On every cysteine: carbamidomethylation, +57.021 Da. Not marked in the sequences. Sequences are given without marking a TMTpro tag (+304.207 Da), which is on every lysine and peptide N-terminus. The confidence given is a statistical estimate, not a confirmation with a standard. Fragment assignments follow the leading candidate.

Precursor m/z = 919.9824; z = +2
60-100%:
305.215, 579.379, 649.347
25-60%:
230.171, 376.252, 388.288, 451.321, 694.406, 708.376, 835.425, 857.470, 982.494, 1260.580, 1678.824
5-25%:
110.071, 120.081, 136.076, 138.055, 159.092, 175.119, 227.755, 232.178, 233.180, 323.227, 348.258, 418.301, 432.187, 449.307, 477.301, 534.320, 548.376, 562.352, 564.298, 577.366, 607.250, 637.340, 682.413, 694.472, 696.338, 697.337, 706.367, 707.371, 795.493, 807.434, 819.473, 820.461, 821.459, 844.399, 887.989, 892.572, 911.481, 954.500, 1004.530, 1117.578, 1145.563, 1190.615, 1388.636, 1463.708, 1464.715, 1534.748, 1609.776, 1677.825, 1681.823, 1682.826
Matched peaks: 451.321 y1 +K; 579.379 y2 +Q; 694.406 y3 +D; 857.470 y4 +Y; 1004.530 y5 +F; 1190.615 y6 +W; 1463.708 y9 +TGD; 376.252 b1 +A; 477.301 b2 +T; 534.320 b3 +G; 649.347 b4 +D; 835.425 b5 +W; 982.494 b6 +F; 1145.563 b7 +Y; 1260.580 b8 +D; 1388.636 b9 +Q; 562.352 y2-NH3; 348.258 a1; 449.307 a2; 807.434 a5; 954.500 a6; 911.481 prec-NH3(2+); 120.081 F immonium; 136.076 Y immonium; 159.092 W immonium; 305.215 whole tag; 1464.715 y9 iso1
Interpretation: ATGDWFYDQK (almost certain)
Mods: only the fixed ones
Monoisotopic mass: 1837.9496 Da
Precursor error: +0.4 ppm
Intensity explained: 61%
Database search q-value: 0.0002
Residues whose order the peaks leave open: none

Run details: Species: Homo sapiens. Sample conditions: material: cells. enzyme=trypsin. How were the ions fragmented? By HCD.